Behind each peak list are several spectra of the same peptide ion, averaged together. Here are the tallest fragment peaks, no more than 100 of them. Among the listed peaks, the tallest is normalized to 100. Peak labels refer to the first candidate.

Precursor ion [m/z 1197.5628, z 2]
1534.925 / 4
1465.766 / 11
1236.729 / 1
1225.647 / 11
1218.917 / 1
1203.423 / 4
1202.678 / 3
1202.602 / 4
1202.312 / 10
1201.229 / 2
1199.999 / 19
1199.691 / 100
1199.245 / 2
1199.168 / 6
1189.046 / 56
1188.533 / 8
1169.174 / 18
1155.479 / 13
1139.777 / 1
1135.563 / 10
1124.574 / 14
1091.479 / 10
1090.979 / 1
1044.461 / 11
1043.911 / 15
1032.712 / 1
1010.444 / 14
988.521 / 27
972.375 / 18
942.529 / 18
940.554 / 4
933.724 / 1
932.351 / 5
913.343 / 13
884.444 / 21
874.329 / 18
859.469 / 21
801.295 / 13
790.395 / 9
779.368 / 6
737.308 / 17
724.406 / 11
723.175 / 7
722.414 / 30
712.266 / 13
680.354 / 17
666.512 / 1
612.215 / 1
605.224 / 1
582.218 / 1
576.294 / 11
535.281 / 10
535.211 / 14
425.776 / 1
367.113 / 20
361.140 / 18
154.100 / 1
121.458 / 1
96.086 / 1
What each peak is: b6-H2O at 712.266, y6 at 722.414, y7 at 859.469, b8 at 874.329, b9-H2O at 913.343, y8 at 988.521, b18^2+ at 1010.444, y9 at 1135.563, b11-NH3 at 1155.479, precursor-H2O^2+ at 1188.533, precursor-NH3^2+ at 1189.046
Candidate: GC[+57.0215]FYTTSGGLQSFEHPLHEVK
Estimated probability: 90%
Calculated monoisotopic mass: 2393.1110 Da
Explained intensity: 32%
Backbone bonds with an ion: 6 of 20

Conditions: In terms of species, the sample is from Zea mays. How were the ions fragmented? By CID.